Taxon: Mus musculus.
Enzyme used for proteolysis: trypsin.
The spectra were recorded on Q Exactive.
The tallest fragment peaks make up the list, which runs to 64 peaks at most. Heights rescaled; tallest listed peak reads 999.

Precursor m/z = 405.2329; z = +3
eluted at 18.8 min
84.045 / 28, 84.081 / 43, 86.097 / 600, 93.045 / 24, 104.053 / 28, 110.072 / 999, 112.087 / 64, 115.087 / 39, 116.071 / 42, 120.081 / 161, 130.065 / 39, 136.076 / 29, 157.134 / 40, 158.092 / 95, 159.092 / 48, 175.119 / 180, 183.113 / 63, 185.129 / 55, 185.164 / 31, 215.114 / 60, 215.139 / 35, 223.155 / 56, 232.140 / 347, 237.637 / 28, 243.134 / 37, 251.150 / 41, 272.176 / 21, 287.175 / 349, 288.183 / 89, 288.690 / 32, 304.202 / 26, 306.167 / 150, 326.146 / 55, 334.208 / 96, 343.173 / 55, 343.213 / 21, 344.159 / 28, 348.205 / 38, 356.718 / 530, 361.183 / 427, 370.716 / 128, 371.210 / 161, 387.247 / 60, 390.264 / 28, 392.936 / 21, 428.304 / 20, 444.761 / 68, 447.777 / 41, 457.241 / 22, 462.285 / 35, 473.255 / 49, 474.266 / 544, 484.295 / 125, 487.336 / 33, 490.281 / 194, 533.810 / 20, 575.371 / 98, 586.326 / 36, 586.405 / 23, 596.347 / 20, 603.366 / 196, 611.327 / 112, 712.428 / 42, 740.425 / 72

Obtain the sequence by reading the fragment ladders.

Neutral precursor mass: 1212.677 Da, from m/z 405.2329 at charge 3+.

y series, read from the C-terminus, starting from water plus a proton (19.018):
y1 175.119: +156.101 = R
y2 232.140: +57.021 = G
y3 361.183: +129.043 = E
y4 474.266: +113.083 = L/I
y5 611.327: +137.061 = H
Difference between MH+ and the last y ion: 602.36 = a stretch that the mass alone does not identify

b ions: N-terminus first, starting mass one proton (1.007):
b 304.202: +303.195 = a stretch that the mass alone does not identify
b 490.281: +186.079 = W
b 603.366: +113.085 = L/I
b 740.425: +137.059 = H

These singly charged ions give only part of the sequence: <303.195>WLHLEGR. L is written for L/I.

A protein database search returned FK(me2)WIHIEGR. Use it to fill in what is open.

- FK(me2): calculated 303.195, observed 303.195
Peptide mass: 1212.677 Da (calculated).

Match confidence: 90%
Explained peaks: {"imm(H)": 110.072, "imm(L/I)": 86.097, "y4": 474.266, "y3": 361.183, "b2-NH3": 287.175, "y2": 232.140, "b4": 603.366, "b3": 490.281, "y1": 175.119, "imm(F)": 120.081, "y5++": 306.167, "b5++": 370.716, "y5": 611.327, "a4": 575.371, "y1-NH3": 158.092, "b5": 740.425, "imm(R-NH3)": 112.087, "y2-NH3": 215.114, "internal IH-CO": 223.155, "y3-H2O": 343.173, "b3-NH3": 473.255, "imm(W)": 159.092, "a5": 712.428, "internal IH": 251.150, "internal IE": 243.134, "internal IE-CO": 215.139, "a3": 462.285, "y3-NH3": 344.159, "y4++": 237.637, "imm(E-H2O)": 84.045, "b2": 304.202, "y4-NH3": 457.241, "internal K(me2)W": 343.213, "y8++": 533.810}